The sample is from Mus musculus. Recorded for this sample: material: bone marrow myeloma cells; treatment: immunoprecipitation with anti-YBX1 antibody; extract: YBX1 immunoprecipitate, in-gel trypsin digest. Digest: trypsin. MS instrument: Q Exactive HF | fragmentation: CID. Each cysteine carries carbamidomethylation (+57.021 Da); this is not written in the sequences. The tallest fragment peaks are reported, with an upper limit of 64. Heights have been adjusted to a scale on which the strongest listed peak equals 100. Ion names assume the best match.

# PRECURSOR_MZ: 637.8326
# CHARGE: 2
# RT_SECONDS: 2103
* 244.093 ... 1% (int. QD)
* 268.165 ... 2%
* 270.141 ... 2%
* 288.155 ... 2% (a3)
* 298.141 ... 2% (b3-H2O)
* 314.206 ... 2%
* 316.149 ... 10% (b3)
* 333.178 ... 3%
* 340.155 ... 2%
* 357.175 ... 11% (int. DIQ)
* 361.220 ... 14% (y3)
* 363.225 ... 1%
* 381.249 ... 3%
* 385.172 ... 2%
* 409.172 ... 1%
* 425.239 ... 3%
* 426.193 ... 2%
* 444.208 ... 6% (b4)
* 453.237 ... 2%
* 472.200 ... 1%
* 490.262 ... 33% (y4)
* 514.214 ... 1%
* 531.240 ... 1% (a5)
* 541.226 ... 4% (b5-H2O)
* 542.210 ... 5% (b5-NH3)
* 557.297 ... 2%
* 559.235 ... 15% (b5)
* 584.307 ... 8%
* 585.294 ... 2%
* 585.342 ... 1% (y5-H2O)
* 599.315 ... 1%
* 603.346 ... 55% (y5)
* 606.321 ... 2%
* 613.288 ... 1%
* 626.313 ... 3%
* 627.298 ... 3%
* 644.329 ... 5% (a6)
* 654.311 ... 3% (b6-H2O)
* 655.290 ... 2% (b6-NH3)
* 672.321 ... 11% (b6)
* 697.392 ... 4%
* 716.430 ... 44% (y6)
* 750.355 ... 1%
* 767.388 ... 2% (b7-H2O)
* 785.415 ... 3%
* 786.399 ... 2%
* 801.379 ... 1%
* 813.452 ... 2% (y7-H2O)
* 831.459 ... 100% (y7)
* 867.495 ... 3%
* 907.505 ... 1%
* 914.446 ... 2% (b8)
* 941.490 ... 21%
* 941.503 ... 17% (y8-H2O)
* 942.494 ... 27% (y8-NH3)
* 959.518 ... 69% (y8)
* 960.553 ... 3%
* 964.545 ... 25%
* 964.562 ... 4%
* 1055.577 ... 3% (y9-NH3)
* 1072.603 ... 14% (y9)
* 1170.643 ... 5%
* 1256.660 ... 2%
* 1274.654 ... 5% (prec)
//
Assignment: SDIQDLLESVR
Probability correct: 0.99
Formula: C53H91N15O21 | Monoisotopic mass: 1273.6514 Da | Precursor error: -0.6 ppm | Intensity explained: 79% | Cleavages seen: 7 of 10 | Organism: Mus musculus | Observed mass: 1273.651 Da | Order not fixed by the main ion series: S1-D2, S9-R11